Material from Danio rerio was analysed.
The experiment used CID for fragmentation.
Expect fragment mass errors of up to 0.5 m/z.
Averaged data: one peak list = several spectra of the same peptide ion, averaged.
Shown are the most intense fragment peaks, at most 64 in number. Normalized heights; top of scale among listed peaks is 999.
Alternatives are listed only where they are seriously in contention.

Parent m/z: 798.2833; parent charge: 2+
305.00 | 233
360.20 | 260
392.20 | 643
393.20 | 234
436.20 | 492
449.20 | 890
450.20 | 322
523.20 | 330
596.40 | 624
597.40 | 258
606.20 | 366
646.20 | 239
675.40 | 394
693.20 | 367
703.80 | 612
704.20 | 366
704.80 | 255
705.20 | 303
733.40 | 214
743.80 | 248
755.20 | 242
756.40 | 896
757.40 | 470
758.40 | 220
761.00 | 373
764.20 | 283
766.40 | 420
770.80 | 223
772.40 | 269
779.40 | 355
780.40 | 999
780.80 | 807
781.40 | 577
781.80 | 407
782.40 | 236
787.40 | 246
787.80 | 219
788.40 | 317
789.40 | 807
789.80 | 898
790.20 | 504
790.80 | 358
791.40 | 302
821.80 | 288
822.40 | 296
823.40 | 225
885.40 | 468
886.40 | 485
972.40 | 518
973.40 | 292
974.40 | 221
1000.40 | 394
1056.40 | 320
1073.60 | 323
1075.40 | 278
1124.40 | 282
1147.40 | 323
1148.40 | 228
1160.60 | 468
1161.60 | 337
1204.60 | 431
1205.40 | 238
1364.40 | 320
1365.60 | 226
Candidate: [+42.0106]-M[+15.9949]DMSTSEC[+57.0215]FGC[+57.0215]GR
Confidence: 90%
Alternative assignments: [+42.0106]-MDM[+15.9949]STSEC[+57.0215]FGC[+57.0215]GR 5%
Calculated monoisotopic mass: 1594.5520 Da | Intensity explained: 48% | Backbone bonds with an ion: 11 of 12 | Order not fixed by the main ion series: G12-R13
Ions assigned (top candidate): 392.20: y3, 393.20: y3 iso1, 436.20: b3, 449.20: y4, 450.20: y4 iso1, 523.20: b4, 596.40: y5, 597.40: y5 iso1, 606.20: b5-H2O, 646.20: y11++, 703.80: y12++, 756.40: y6, 757.40: y6 iso1, 789.40: precursor-H2O++, 822.40: b7-H2O, 885.40: y7, 972.40: y8, 973.40: y8 iso1, 1000.40: b8, 1073.60: y9, 1147.40: b9, 1148.40: b9 iso1, 1160.60: y10, 1161.60: y10 iso1, 1204.60: b10, 1205.40: b10 iso1, 1364.40: b11, 1365.60: b11 iso1